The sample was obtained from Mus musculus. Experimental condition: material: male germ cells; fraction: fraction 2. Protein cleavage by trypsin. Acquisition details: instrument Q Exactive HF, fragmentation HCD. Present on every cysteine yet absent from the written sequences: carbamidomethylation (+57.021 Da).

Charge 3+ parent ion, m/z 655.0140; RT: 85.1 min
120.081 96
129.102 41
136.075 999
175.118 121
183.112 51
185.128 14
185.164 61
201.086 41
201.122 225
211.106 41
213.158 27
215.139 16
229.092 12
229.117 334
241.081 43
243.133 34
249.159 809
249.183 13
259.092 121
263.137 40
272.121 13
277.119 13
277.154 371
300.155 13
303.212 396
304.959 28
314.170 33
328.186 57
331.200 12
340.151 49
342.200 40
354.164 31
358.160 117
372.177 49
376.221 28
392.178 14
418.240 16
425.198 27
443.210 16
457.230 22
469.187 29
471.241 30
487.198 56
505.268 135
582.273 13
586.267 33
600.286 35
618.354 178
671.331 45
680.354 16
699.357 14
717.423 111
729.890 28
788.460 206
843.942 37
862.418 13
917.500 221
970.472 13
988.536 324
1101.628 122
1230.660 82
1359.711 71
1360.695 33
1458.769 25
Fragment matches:
175.118: y1 +R
303.212: y2 +K
418.240: y3 +D
618.354: y5 +LS
717.423: y6 +V
788.460: y7 +A
917.500: y8 +E
988.536: y9 +A
1101.628: y10 +L
1230.660: y11 +E
1359.711: y12 +E
680.354: y12(2+)
729.890: y13(2+) +V
843.942: y15(2+) +VE
277.154: b2 +YL
376.221: b3 +V
505.268: b4 +E
862.418: b7 +VEE
1458.769: b13
249.159: a2
183.112: internal-LS-H2O
185.128: internal-LA
185.164: internal-LV-CO
201.086: internal-AE
201.122: internal-LS
211.106: internal-VE-H2O
213.158: internal-LV
215.139: internal-EL-CO
229.117: internal-VE
241.081: internal-EE-H2O
243.133: internal-EL
259.092: internal-EE
272.121: internal-AEA
300.155: internal-EAV
314.170: internal-ELA
328.186: internal-VEV
340.151: internal-EVE-H2O
342.200: internal-LVE
354.164: internal-EEL-H2O
358.160: internal-EVE
372.177: internal-EEL
443.210: internal-EELA
457.230: internal-VEVE
471.241: internal-VEEL
487.198: internal-EVEE
136.075: imm. Y
Proposed peptides:
* YLVEVEELAEAVLSDKR, probability 0.99
Elemental formula: C87H143N21O30 | Calculated monoisotopic mass: 1962.0310 Da | Matched intensity: 92% | Bonds covered: 15 of 16 | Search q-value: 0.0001 | Protein's organism: Mus musculus | Neutral mass: 1962.020 Da | Order taken from the database: Y1-L2